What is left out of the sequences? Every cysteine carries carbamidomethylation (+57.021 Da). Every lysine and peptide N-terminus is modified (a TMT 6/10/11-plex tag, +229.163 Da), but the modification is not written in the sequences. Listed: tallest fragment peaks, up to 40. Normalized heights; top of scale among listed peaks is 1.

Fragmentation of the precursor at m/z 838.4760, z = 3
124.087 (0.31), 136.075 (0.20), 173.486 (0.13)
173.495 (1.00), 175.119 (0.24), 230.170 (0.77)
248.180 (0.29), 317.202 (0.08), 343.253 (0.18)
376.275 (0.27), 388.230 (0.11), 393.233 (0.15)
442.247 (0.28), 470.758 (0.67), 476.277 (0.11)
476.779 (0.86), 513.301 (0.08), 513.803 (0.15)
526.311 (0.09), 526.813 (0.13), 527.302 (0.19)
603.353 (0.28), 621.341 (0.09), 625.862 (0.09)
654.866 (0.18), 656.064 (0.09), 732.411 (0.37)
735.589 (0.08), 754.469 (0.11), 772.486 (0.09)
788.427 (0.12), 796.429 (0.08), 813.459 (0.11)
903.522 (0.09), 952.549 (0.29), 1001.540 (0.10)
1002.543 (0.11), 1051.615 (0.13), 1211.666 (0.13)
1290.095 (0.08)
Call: SKYDVPGPPLNVAITDVNR [0.99]
Chemical formula: C107[13C]8H187N27[15N]2O33
Theoretical neutral mass: 2512.4055 Da
Matched intensity: 42%
Observed mass: 2512.406 Da
Order not shown by the fragments: K2-D4, P6-G7, P9-L10, N11-V12, A13-D16, V17-N18
Labelled peaks:
mz,ion
175.119,y1 +R
388.230,y3 +VN
788.427,y7
1001.540,y9 +NV
1211.666,y11 +PL
654.866,y12²⁺ +P
317.202,b1 +S
952.549,b4 +KYD
476.779,b4²⁺
1051.615,b5 +V
526.311,b5²⁺
603.353,b7²⁺ +PG
136.075,immonium Y
230.170,tag ion
1002.543,y9 M+1

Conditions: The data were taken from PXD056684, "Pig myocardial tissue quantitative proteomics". Source organism: Sus scrofa domesticus. Sample conditions: strain: Large White; material: myocardial tissue. Peptides were generated by digestion with trypsin. Peptides were fragmented with HCD and the spectra were recorded on Orbitrap Fusion.